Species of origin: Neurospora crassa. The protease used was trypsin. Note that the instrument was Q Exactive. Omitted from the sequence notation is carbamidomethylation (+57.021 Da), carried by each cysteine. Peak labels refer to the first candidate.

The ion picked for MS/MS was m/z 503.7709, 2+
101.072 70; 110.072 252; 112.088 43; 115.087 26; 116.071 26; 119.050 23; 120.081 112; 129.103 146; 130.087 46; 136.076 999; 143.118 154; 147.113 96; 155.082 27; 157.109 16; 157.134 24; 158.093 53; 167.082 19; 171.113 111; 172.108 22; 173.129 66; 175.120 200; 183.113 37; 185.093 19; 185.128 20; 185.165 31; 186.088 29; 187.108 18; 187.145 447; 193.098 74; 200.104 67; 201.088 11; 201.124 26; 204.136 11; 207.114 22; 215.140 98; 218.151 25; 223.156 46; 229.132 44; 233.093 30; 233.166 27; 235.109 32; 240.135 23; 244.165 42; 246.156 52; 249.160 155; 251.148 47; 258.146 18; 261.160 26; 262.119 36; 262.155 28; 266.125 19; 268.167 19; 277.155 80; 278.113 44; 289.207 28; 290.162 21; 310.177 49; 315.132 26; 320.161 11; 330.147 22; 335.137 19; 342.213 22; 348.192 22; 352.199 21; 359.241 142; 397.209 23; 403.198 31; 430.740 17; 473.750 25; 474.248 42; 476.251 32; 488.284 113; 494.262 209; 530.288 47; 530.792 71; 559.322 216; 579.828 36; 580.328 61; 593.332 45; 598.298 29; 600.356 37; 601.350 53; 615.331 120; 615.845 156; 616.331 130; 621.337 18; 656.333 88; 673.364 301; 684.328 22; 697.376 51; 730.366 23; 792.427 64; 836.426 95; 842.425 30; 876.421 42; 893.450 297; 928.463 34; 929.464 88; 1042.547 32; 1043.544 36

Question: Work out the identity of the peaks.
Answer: 136.076 imm Y; 673.364 y6; 893.450 y8; 559.322 y5; 175.120 y1; 143.118 a2; 359.241 y3; 488.284 y4; 171.113 b2; 836.426 y7; 656.333 y6-NH3; 158.093 y1-NH3; 246.156 y2; 229.132 y2-NH3; 112.088 imm R-NH3; 876.421 y8-NH3; 315.132 int. NAE; 342.213 y3-NH3; 335.137 int. GYN; 157.109 y1-H2O

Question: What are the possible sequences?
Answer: LGYNAELAR
Assignment confidence: almost certain
Also possible: none close

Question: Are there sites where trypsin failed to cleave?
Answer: None present.

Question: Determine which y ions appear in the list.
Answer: y1, y2, y3, y4, y5, y6, y7 and y8.

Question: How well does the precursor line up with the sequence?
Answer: The computed m/z is 503.7694; the error is therefore +2.9 ppm.